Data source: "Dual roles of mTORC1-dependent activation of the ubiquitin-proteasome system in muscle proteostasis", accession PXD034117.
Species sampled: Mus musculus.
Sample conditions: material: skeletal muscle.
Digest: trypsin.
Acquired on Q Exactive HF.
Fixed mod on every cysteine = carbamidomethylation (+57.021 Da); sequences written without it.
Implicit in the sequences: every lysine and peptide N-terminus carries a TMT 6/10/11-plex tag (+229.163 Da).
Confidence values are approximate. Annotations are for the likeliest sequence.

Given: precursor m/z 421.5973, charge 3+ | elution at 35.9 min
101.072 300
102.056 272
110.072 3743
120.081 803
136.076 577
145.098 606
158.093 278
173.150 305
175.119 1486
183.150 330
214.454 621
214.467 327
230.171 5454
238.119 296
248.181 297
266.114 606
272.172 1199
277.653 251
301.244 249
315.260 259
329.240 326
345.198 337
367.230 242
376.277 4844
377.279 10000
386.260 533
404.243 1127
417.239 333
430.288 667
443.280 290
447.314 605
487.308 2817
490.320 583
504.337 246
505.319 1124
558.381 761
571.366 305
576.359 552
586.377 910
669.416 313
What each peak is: 102.056 [E immonium]; 230.171 [intact tag]; 301.244 [a1]; 329.240 [b1]; 376.277 [y1]; 430.288 [b2]; 487.308 [b3]; 505.319 [y2]; 558.381 [a4]; 576.359 [y3]; 586.377 [b4]; 669.416 [b5-H2O]
Ranking:
1) VTGVTAEK [0.99]
Modified residues: only the fixed ones; Chemical formula: C50[13C]8H101N11[15N]2O17; Theoretical neutral mass: 1261.7647 Da; Share of listed intensity explained: 40%; Backbone bonds with an ion: 7 of 7; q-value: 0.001; Protein: Titin (Ttn, A2ASS6); Taxon: Mus musculus; Observed mass: 1261.770 Da; Stretches of unproven order: none